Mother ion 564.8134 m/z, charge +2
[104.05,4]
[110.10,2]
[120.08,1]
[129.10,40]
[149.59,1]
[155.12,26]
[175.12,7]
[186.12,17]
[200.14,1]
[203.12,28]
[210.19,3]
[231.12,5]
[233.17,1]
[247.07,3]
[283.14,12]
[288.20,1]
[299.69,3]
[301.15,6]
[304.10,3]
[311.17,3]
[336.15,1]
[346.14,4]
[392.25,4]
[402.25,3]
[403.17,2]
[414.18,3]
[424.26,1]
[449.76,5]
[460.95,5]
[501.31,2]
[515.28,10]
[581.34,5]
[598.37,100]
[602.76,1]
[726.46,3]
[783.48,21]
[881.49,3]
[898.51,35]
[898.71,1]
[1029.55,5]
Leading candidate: VMDGKPVNIR
Reliability: 0.99
Could also be: none
Modifications: none
Monoisotopic mass: 1127.6121 Da
Mass error: +0.1 ppm
Intensity explained: 74%
Cleavages seen: 9 of 9
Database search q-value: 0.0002
Source protein: Pyruvate, phosphate dikinase (ppdK, Q181Z4)
Residues: 609-618
Species: Clostridioides difficile
Observed mass: 1127.612 Da
Residues whose order the peaks leave open: none
Annotated peaks:
mz,ion
598.37,y5
898.51,y8
203.12,a2
783.48,y7
186.12,internal GK
515.28,y9++
175.12,y1
301.15,internal DGK
449.76,y8++
231.12,b2
1029.55,y9
581.34,y5-NH3
346.14,b3
104.05,immonium M
392.25,y7++
299.69,y5++
726.46,y6
881.49,y8-NH3
311.17,internal PVN
402.25,y3
304.10,internal MDG
247.07,internal MD
501.31,y4
403.17,b4
288.20,y2
424.26,internal PVNI

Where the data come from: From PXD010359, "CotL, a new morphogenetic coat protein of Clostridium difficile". Sample origin: Clostridioides difficile 630. The sample: strain: 630; material: spores; extract: total spore proteins, urea 8 M. Peptides were generated by digestion with trypsin. Fragment spectra were generated by HCD and measured on Q Exactive HF.